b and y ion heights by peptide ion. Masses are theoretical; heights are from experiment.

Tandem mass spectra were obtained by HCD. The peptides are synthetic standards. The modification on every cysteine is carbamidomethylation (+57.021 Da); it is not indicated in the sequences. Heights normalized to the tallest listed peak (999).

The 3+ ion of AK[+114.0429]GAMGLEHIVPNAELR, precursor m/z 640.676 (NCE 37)
	175.12|160 (y(1)+)
	288.20|250 (y(2)+)
	314.18|70 (b(2)+)
	371.20|40 (b(3)+)
	417.25|20 (y(3)+)
	442.24|20 (b(4)+)
	488.28|50 (y(4)+)
	505.25|30 (b(9)++)
	524.80|60 (y(9)++)
	573.28|20 (b(5)+)
	602.33|50 (y(5)+)
	630.30|30 (b(6)+)
	674.37|30 (y(12)++)
	699.38|999 (y(6)+)
	739.89|20 (y(13)++)
	743.39|30 (b(7)+)
	775.41|20 (y(14)++)
	798.45|649 (y(7)+)
	803.92|70 (y(15)++)
	872.43|70 (b(8)+)
	873.45|50 (b(16)++)
	911.53|350 (y(8)+)
	1009.49|20 (b(9)+)
	1048.59|160 (y(9)+)
	1177.63|70 (y(10)+)
	1290.72|10 (y(11)+)
	1347.74|20 (y(12)+)

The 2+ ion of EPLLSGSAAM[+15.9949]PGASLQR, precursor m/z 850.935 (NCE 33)
	175.12|70 (y(1)+)
	227.10|60 (b(2)+)
	303.18|50 (y(2)+)
	340.19|130 (b(3)+)
	416.26|40 (y(3)+)
	453.27|90 (b(4)+)
	503.29|110 (y(4)+)
	540.30|30 (b(5)+)
	574.33|40 (y(5)+)
	597.32|10 (b(6)+)
	631.35|40 (y(6)+)
	681.35|10 (y(14)++)
	684.36|20 (b(7)+)
	728.40|999 (y(7)+)
	755.39|10 (b(8)+)
	786.41|20 (y(16)++)
	826.43|20 (b(9)+)
	875.44|160 (y(8)+)
	946.48|170 (y(9)+)
	973.47|20 (b(10)+)
	1017.51|120 (y(10)+)
	1104.55|90 (y(11)+)
	1161.57|250 (y(12)+)
	1248.60|380 (y(13)+)
	1361.68|80 (y(14)+)
	1474.77|30 (y(15)+)

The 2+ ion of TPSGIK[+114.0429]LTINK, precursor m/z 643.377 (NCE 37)
	147.11|370 (y(1)+)
	199.11|519 (b(2)+)
	261.16|999 (y(2)+)
	286.14|140 (b(3)+)
	343.16|230 (b(4)+)
	374.24|290 (y(3)+)
	406.24|30 (b(7)++)
	415.76|30 (y(6)++)
	456.25|130 (b(5)+)
	472.30|60 (y(7)++)
	475.29|529 (y(4)+)
	500.81|20 (y(8)++)
	544.33|80 (y(9)++)
	588.37|470 (y(5)+)
	592.85|529 (y(10)++)
	698.38|140 (b(6)+)
	811.47|230 (b(7)+)
	830.51|539 (y(6)+)
	912.51|120 (b(8)+)
	943.59|140 (y(7)+)
	1000.61|340 (y(8)+)
	1025.60|50 (b(9)+)
	1087.65|679 (y(9)+)
	1184.70|50 (y(10)+)

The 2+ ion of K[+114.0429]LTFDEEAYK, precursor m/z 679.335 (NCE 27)
	147.11|80 (y(1)+)
	310.18|100 (y(2)+)
	356.23|300 (b(2)+)
	381.21|80 (y(3)+)
	457.28|140 (b(3)+)
	489.23|10 (b(7)++)
	510.26|50 (y(4)+)
	604.35|30 (b(4)+)
	639.30|80 (y(5)+)
	719.37|30 (b(5)+)
	754.33|110 (y(6)+)
	848.41|20 (b(6)+)
	901.39|240 (y(7)+)
	977.46|30 (b(7)+)
	1002.44|999 (y(8)+)
	1048.49|80 (b(8)+)
	1115.53|150 (y(9)+)
	1211.56|50 (b(9)+)